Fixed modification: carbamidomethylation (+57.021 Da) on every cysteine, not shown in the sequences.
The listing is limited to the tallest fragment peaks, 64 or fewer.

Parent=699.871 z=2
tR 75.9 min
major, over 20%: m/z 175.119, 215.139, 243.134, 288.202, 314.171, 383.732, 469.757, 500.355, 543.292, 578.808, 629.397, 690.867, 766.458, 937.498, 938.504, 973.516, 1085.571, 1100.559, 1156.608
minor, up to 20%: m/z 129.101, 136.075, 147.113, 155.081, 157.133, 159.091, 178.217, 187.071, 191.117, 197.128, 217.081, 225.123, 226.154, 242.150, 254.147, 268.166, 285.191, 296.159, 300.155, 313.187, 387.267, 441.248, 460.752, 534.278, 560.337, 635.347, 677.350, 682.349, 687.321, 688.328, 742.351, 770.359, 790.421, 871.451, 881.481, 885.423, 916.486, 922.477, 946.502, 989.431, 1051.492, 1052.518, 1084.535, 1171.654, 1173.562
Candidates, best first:
- ELAFGDHELVIR [secure]
Formula: C63H99N17O19; Calculated mass: 1397.7303 Da; Backbone bonds with an ion: 11 of 11; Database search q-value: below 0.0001; Protein: Sodium/hydrogen exchanger 6 (SLC9A6, Q92581); Position in protein: 664-675; Stretches of unproven order: none
Peak labels: y(1) = 175.12; a(2) = 215.14; b(2)-H2O = 225.12; b(2) = 243.13; y(2) = 288.20; b(3)-H2O = 296.16; b(3) = 314.17; y(6)(2+) = 383.73; y(3) = 387.27; y(7)(2+) = 441.25; y(8)-H2O(2+) = 460.75; y(8)(2+) = 469.76; y(4) = 500.36; y(9)(2+) = 543.29; y(10)(2+) = 578.81; y(5) = 629.40; y(11)(2+) = 635.35; precursor-H2O(2+) = 690.87; y(6) = 766.46; y(7) = 881.48; y(8) = 938.50; y(9) = 1085.57; y(10) = 1156.61
Probable second peptide in the scan: IAGAIGPCVSLNVK (2+), giving y(1) = 147.11; b(3) = 242.15; b(4) = 313.19; y(5) = 560.34; y(8) = 916.49; y(9) = 973.52

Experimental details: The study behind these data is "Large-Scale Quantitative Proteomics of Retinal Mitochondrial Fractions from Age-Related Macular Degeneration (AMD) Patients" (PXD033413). Sample origin: Homo sapiens. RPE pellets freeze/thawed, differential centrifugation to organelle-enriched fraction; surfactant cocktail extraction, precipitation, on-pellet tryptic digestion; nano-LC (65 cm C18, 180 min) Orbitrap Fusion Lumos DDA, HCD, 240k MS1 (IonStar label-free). Recorded for this sample: material: retinal pigment epithelium, organelle-enriched fraction; clinical group: early AMD (Minnesota Grading System stage 2). The peptides come from proteins digested with trypsin. Data acquired on Orbitrap Fusion Lumos.